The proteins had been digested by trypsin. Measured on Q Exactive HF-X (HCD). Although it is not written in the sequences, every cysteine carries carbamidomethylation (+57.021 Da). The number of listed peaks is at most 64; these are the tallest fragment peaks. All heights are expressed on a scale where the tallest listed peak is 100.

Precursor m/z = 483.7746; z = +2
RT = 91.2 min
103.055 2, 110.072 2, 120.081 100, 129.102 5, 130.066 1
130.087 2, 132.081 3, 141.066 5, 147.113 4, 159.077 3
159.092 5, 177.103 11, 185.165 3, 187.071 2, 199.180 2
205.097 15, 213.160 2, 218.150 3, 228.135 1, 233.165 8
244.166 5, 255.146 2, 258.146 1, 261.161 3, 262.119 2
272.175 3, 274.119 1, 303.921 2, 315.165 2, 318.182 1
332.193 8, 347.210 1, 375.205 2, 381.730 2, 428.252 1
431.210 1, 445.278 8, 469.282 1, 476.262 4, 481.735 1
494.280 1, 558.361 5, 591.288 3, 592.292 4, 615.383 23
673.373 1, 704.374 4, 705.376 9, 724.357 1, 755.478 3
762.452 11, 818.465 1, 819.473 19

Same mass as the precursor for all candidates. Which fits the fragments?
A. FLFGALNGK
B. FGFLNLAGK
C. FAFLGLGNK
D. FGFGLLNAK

D

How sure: 99%
Identified fragments: 147.113 (y1), 218.150 (y2), 332.193 (y3), 445.278 (y4), 558.361 (y5), 615.383 (y6), 762.452 (y7), 381.730 (y7²⁺), 819.473 (y8), 205.097 (b2), 129.102 (y1-H2O), 130.087 (y1-NH3), 315.165 (y3-NH3), 428.252 (y4-NH3), 177.103 (a2), 228.135 (int(LN)), 262.119 (int(GFG)), 318.182 (int(FGL)), 375.205 (int(GFGL)), 120.081 (immonium F)